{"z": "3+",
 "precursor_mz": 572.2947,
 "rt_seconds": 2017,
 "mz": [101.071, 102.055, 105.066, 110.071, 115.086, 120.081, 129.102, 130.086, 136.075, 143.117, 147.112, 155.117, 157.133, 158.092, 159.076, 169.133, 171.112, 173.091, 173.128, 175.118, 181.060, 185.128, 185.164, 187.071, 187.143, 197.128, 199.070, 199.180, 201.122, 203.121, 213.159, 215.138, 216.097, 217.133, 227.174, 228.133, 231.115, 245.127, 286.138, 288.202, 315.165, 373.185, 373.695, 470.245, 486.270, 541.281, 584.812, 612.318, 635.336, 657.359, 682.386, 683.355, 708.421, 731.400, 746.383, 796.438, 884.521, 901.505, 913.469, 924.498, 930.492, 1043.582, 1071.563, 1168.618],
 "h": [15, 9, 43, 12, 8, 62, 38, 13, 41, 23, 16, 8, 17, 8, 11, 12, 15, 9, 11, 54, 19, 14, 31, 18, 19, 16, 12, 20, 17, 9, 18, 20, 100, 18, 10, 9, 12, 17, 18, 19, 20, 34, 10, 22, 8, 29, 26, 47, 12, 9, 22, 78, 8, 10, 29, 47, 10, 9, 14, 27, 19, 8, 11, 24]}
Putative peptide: SQVMTPFQIAAAGTHR, confident
Modifications: none | Precursor error: +0.1 ppm | Matched intensity: 55% | Bond coverage: 12 of 15 | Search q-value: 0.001 | Measured neutral mass: 1713.862 Da | Order not shown by the fragments: S1-Q2, G13-H15
Marked peaks: imm. Q (101.071), imm. H (110.071), imm. F (120.081), int IA-CO (157.133), y1-NH3 (158.092), int GT (159.076), y1 (175.118), int IA (185.128), b2-NH3 (199.070), int VM-CO (203.121), b2 (216.097), int PF-CO (217.133), int QV (228.133), int VM (231.115), int PF (245.127), b3 (315.165), int PFQ (373.185), y4 (470.245), int PFQI (486.270), y5 (541.281), y11²⁺ (584.812), y6 (612.318), y12²⁺ (635.336), y7 (683.355), y8 (796.438), y9 (924.498), y10 (1071.563), y11 (1168.618)

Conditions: Sample conditions: organism: Homo sapiens; material: ancient dental calculus; protein fraction: insoluble (GuHCl). Digestion of the proteins employed trypsin.